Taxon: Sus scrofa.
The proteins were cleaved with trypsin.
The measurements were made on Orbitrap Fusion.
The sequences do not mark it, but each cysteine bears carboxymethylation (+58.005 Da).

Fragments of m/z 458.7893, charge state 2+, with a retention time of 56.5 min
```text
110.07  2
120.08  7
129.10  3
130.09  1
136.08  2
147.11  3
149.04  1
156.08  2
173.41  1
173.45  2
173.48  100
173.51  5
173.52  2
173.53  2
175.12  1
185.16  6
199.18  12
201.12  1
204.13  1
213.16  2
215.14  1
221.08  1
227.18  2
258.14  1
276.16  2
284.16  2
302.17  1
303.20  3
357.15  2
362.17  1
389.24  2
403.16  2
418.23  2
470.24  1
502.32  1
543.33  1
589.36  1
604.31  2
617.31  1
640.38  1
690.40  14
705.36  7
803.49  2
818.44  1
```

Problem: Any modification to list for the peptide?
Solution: No, there is none to report.

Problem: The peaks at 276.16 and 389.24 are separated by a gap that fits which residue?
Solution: Observed difference: 113.08. Matching residue: leucine or isoleucine (L/I). Residue mass: 113.08.

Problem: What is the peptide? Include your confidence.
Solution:
  IITSLLEK (confidence 0.95)

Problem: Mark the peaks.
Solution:
690.40 y6
199.18 a2
129.10 y1-H2O
147.11 y1
227.18 b2
803.49 y7
389.24 y3
276.16 y2
589.36 y5
258.14 y2-H2O
502.32 y4
130.09 y1-NH3